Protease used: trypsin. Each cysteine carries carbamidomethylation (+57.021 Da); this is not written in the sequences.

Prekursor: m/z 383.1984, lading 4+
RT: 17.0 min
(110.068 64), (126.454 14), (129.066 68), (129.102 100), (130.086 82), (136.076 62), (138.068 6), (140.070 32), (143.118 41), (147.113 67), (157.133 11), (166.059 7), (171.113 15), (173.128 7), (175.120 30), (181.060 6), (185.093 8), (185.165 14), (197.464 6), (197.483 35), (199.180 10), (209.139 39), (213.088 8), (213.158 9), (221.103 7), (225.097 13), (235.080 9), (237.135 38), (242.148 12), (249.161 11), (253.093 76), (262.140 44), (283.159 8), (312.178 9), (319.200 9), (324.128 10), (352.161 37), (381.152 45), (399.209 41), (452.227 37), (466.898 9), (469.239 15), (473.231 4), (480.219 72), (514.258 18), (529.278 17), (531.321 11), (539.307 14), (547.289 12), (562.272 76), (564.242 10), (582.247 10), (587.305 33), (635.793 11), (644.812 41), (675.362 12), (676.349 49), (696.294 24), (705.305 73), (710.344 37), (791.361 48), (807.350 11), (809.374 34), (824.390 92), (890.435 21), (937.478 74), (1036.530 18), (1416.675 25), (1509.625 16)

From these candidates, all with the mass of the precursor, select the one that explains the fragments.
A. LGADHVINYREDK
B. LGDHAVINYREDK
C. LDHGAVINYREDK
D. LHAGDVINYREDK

A
Count of matched b and y ions: 13 for A, 10 for B, 9 for C and 9 for D.

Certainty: 99%
Peak annotations: 147.113 (y1); 262.140 (y2); 547.289 (y4); 710.344 (y5); 824.390 (y6); 937.478 (y7); 469.239 (y7^2); 1036.530 (y8); 587.305 (y9^2); 644.812 (y10^2); 1416.675 (y12); 171.113 (b2); 242.148 (b3); 129.102 (y1-H2O); 130.086 (y1-NH3); 529.278 (y4-H2O); 807.350 (y6-NH3); 143.118 (a2); 324.128 (ADH internal); 352.161 (DHV internal); 381.152 (GADH internal); 564.242 (YRED internal); 136.076 (imm(Y))